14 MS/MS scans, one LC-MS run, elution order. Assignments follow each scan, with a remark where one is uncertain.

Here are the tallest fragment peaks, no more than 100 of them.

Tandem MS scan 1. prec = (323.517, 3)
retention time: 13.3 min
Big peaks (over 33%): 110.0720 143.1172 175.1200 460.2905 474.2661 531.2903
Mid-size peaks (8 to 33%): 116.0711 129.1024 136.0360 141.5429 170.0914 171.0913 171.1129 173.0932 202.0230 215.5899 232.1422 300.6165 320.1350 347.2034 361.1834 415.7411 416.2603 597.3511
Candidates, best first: {"AVEAHLATR via the M+1 peak": 0.99}
Mods: none
Molecular formula: C41H70N14O13
Protein: 3-isopropylmalate dehydrogenase (leuB, P9WKK9)
Fragment annotation:
mz,ion
175.1200,y1
347.2034,y3
460.2905,y4
597.3511,y5
171.1129,b2
143.1172,a2
173.0932,int. AT
110.0720,H immonium

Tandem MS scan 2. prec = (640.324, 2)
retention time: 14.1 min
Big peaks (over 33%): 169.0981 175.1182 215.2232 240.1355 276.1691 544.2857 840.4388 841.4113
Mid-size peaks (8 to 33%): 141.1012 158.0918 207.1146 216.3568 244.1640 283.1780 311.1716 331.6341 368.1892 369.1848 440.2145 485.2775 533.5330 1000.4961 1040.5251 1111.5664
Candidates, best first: {"APAAQ[Deamidated]PAQPGSAGR": 0.85}
Mods: deamidation on Q5
Molecular formula: C53H86N18O19
Fragment annotation:
mz,ion
175.1182,y1
544.2857,y6
840.4388,y9
1040.5251,y11
1111.5664,y12
169.0981,b2
240.1355,b3
311.1716,b4
440.2145,b5
158.0918,y1-17
141.1012,a2
283.1780,a4

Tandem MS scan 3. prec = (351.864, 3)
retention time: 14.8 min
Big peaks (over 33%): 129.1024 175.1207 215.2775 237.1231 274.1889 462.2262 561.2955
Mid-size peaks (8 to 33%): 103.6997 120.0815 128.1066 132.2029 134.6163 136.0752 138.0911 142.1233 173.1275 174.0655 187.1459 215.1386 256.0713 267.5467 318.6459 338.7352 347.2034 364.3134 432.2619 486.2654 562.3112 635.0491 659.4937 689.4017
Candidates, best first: {"VTYKVDATR via the M+1 peak": 0.99}
Mods: none
Molecular formula: C46H77N13O15
Protein: DNA-directed RNA polymerase subunit alpha (rpoA, P9WGZ1)
Fragment annotation:
mz,ion
175.1207,y1
347.2034,y3
462.2262,y4
561.2955,y5
689.4017,y6
173.1275,a2
136.0752,Y immonium

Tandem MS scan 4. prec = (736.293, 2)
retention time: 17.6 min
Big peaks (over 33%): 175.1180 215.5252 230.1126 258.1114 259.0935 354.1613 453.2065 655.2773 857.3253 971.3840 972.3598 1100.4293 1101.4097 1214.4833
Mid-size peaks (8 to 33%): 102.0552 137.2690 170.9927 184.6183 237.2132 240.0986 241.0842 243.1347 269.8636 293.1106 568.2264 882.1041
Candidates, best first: {"QEIEN[Deamidated]SDSDYDR": 0.98}
Mods: deamidation on N5
Molecular formula: C58H86N16O29
Protein: Chaperonin GroEL 2 (groEL2, P9WPE7)
Fragment annotation:
mz,ion
175.1180,y1
453.2065,y3
568.2264,y4
655.2773,y5
857.3253,y7
972.3598,y8
1101.4097,y9
1214.4833,y10
258.1114,b2
240.0986,b2-18
241.0842,b2-17
354.1613,b3-17
230.1126,a2
243.1347,int. EI
102.0552,E immonium

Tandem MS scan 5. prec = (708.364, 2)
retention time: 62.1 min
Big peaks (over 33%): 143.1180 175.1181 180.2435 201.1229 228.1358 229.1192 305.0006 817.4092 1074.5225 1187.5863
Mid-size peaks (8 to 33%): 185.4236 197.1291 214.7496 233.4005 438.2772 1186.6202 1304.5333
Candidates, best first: {"LNLPAGWSYHTR via the M+1 peak": 0.65}
Fragment annotation:
mz,ion
175.1181,y1
1074.5225,y9
1187.5863,y10
228.1358,b2
438.2772,b4

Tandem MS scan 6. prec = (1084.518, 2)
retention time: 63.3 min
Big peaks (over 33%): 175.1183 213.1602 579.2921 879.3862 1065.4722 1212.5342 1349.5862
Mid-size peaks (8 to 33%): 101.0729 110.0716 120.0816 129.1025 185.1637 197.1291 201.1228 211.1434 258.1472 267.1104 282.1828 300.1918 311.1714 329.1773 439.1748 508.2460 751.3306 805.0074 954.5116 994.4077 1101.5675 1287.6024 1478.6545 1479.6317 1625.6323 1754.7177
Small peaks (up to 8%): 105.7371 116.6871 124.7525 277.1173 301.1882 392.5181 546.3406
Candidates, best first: {"IVSLGAFEHFADGAGDAGFER via the M+2 peak": 0.99}
Mods: none
Molecular formula: C97H140N26O31
Protein: Cyclopropane mycolic acid synthase 2 (cmaA2, P9WPB5)
Fragment annotation:
mz,ion
175.1183,y1
508.2460,y4
579.2921,y5
751.3306,y7
879.3862,y9
994.4077,y10
1065.4722,y11
1212.5342,y12
1349.5862,y13
1478.6545,y14
213.1602,b2
300.1918,b3
954.5116,b9
1101.5675,b10
282.1828,b3-18
185.1637,a2
201.1228,int. SL
258.1472,int. SLG
267.1104,int. EH
277.1173,int. FE
110.0716,H immonium
120.0816,F immonium

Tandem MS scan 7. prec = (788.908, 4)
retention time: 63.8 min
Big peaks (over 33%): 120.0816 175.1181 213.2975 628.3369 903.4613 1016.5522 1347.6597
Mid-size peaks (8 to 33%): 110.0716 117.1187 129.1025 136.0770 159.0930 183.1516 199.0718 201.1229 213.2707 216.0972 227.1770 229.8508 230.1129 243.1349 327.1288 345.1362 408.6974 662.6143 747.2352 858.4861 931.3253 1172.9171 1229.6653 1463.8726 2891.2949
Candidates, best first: {"AGSEVLELGIHGESDDKLANVIFQPIQDR via the M+2 peak": 0.90}
Mods: none
Molecular formula: C137H220N38O47
Protein: Putative isocitrate lyase subunit B (aceAb, O07717)
Fragment annotation:
mz,ion
175.1181,y1
628.3369,y5
903.4613,y7
1016.5522,y8
1229.6653,y10
216.0972,b3
345.1362,b4
327.1288,b4-18
243.1349,int. LE
110.0716,H immonium
120.0816,F immonium

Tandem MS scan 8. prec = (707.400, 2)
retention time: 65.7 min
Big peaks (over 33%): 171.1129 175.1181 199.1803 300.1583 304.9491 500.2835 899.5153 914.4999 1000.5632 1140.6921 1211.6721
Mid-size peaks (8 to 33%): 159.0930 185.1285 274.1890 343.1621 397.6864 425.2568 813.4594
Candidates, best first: {"IGELTFDVIHLR via the M+1 peak": 0.99}
Mods: none
Molecular formula: C65H105N17O18
Fragment annotation:
mz,ion
175.1181,y1
425.2568,y3
899.5153,y7
1000.5632,y8
171.1129,b2
300.1583,b3

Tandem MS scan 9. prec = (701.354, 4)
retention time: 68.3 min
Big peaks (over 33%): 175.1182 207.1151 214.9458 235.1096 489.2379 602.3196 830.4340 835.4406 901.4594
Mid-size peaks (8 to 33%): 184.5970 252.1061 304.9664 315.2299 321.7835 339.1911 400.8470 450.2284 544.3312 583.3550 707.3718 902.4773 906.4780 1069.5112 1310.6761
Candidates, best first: {"NHSDQLAGGLAHISNGAGTVADLLAENR via the M+1 peak": 0.60}
Fragment annotation:
mz,ion
175.1182,y1
489.2379,y4
602.3196,y5
830.4340,y7
901.4594,y8
252.1061,b2

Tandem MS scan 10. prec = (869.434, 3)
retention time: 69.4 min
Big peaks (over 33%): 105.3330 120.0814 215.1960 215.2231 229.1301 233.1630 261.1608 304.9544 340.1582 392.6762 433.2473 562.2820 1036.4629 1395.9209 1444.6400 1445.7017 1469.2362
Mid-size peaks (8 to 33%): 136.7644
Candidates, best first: {"FIATEIFPGGQPPTIEMVEDQSAK via the M+1 peak": 0.60}
Fragment annotation:
mz,ion
1036.4629,y9
261.1608,b2
433.2473,b4
562.2820,b5
233.1630,a2
120.0814,F immonium

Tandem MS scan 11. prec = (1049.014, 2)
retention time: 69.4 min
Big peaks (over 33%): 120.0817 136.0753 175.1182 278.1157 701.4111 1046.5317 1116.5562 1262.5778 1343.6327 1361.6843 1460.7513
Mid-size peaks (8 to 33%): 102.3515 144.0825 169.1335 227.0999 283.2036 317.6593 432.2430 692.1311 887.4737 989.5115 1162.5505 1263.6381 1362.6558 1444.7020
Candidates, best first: {"YNLNFTNLNDADGVIWAR via the M+1 peak": 0.90}
Mods: none
Molecular formula: C94H138N26O29
Protein: Soluble secreted antigen MPT53 (mpt53, P9WG65)
Fragment annotation:
mz,ion
175.1182,y1
432.2430,y3
701.4111,y6
887.4737,y8
1116.5562,y10
1444.7020,y13
278.1157,b2
1262.5778,b11-18
120.0817,F immonium
136.0753,Y immonium

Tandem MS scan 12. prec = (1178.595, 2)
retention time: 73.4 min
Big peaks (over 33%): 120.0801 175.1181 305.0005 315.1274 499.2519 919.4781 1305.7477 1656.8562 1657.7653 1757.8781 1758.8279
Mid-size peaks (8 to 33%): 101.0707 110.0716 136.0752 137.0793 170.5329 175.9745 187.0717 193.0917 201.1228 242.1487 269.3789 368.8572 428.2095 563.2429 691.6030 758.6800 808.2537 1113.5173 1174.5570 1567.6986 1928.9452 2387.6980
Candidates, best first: {"GEQLAVTPYASATFPWYQLGR via the M+1 peak": 0.85}
Mods: none
Molecular formula: C110H159N27O31
Protein: Pyridoxine 5'-phosphate oxidase (pdxH, P9WIJ1)
Fragment annotation:
mz,ion
175.1181,y1
919.4781,y7
1757.8781,y15
187.0717,b2
315.1274,b3
428.2095,b4
499.2519,b5
101.0707,Q immonium
120.0801,F immonium
136.0752,Y immonium

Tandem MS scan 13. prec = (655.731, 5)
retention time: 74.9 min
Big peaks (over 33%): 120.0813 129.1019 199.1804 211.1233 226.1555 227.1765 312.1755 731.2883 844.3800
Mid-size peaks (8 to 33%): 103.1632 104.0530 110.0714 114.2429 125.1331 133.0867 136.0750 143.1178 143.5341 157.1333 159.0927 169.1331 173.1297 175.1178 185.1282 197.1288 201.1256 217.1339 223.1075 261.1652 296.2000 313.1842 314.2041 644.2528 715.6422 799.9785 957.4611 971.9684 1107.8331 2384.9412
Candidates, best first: {"LLSYPKPVVMAC[Carbamidomethyl]TGHAIAMGAFLLSC[Carbamidomethyl]GDHR via the M+2 peak": 0.90}
Mods: carbamidomethylation on C12 and carbamidomethylation on C26
Molecular formula: C144H230N40O39S4
Protein: Probable enoyl-CoA hydratase EchA3 (Enoyl hydrase) (Unsaturated acyl-CoA hydratase) (Crotonase) (echA3, I6Y8B5)
Fragment annotation:
mz,ion
175.1178,y1
312.1755,y2
644.2528,y5
731.2883,y6
844.3800,y7
957.4611,y8
227.1765,b2
314.2041,b3
296.2000,b3-18
199.1804,a2
157.1333,int. AI-28
169.1331,int. PV-28
185.1282,int. AI
197.1288,int. PV
226.1555,int. PK
104.0530,M immonium
110.0714,H immonium
120.0813,F immonium
136.0750,Y immonium

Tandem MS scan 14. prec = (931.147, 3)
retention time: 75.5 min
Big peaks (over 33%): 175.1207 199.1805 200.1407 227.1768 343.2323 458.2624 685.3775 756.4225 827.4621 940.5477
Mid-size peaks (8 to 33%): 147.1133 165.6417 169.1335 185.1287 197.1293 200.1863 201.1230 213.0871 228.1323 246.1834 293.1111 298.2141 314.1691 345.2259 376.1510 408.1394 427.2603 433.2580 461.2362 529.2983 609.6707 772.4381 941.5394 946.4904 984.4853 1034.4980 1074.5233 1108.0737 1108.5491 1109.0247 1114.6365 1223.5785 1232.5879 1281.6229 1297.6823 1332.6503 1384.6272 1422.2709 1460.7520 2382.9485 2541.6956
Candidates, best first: {"NLPAGHGLNAQ[Deamidated]TGVYEDLLAAGVADPVK": 0.55, "NLPAGHGLN[Deamidated]AQTGVYEDLLAAGVADPVK": 0.35}
Protein: Chaperonin GroEL 2 (groEL2, P9WPE7)
Fragment annotation for the first candidate:
mz,ion
147.1133,y1
246.1834,y2
343.2323,y3
458.2624,y4
529.2983,y5
685.3775,y7
756.4225,y8
827.4621,y9
940.5477,y10
1297.6823,y13
1460.7520,y14
228.1323,b2
1074.5233,b11
1232.5879,b13
200.1407,a2
169.1335,int. PV-28
185.1287,int. LA
197.1293,int. PV
199.1805,int. LL-28
213.0871,int. DP
227.1768,int. LL
293.1111,int. YE
408.1394,int. YED
200.1863,int. LL-28 iso1

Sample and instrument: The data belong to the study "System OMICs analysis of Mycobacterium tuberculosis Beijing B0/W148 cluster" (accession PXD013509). Organism of origin: Mycobacterium tuberculosis. Protein cleavage by trypsin. The instrument used was Q Exactive.